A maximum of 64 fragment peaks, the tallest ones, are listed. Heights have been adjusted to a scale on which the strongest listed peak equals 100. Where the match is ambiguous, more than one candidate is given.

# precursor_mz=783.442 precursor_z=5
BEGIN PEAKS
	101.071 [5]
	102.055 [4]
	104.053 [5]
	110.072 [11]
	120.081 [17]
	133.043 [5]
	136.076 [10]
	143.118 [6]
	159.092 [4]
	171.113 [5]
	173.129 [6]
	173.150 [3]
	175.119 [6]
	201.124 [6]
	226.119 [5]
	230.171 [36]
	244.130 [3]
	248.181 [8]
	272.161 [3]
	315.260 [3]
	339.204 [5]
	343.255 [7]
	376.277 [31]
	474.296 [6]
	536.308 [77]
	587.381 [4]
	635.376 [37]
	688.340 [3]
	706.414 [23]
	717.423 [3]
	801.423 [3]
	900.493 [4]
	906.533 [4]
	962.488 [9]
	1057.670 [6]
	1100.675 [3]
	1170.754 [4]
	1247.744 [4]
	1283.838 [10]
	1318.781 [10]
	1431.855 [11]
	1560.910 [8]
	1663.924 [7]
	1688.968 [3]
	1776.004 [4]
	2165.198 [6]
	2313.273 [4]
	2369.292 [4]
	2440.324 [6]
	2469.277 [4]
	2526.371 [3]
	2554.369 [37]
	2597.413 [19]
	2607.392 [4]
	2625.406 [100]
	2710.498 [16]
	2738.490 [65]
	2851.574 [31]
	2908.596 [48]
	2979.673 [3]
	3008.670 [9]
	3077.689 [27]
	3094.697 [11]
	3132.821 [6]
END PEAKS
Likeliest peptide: [TMT6plex]-LMIEMDGTENK[TMT6plex]SK[TMT6plex]FGANAILGVSLAVC[Carbamidomethyl]K[TMT6plex]
ID confidence: very high
Runners-up: none
Calculated mass: 3912.1698 Da
Explained intensity: 82%
Bonds covered: 18 of 27
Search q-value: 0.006
Source protein: Alpha-enolase (ENO1, P06733)
Protein positions: 93-120
Protein's organism: Homo sapiens
Measured neutral mass: 3912.174 Da
Order taken from the database: E4-D6, G7-K13, F14-G15
Identified fragments:
- imm E, 102.055
- imm M, 104.053
- imm F, 120.081
- imm C(cam), 133.043
- int(LG-CO), 143.118
- int(LG), 171.113
- int(SL-CO), 173.129
- int(SL), 201.124
- int(GVS-H2O), 226.119
- cleaved tag, 230.171
- int(GVS), 244.130
- int(SLA), 272.161
- a1, 315.260
- b1, 343.255
- y1, 376.277
- b2, 474.296
- y2, 536.308
- b3, 587.381
- y3, 635.376
- y4, 706.414
- y6, 906.533
- b6, 962.488
- y25 2+, 1663.924
- b13, 2165.198
- b15, 2369.292
- b16, 2440.324
- a17, 2526.371
- b17, 2554.369
- a18, 2597.413
- b18-H2O, 2607.392
- b18, 2625.406
- a19, 2710.498
- b19, 2738.490
- b20, 2851.574
- b21, 2908.596
- b23-NH3, 3077.689
- b23, 3094.697

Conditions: The sample derives from Homo sapiens. Tryptic digestion, TMT 10-plex labelling of eight samples, pooling, basic reversed-phase HPLC into 12 fractions; each fraction analysed directly for proteome and after phosphopeptide enrichment; HCD on Q Exactive HF-X; MaxQuant/Andromeda peak lists. Experimental condition: strain: iPSC line with NKX2-1 GFP and SFTPC tdTomato reporters; material: iPSC-derived alveolar epithelial type 2 cells; genotype: doxycycline-inducible KRAS G12D in AAVS1; extract: whole proteome; tmt mix: doxycycline vs vehicle. The protease used was trypsin. Instrument = Q Exactive HF-X. Peaks come from MaxQuant's processed lists, in which most multiply charged fragments are given as 1+.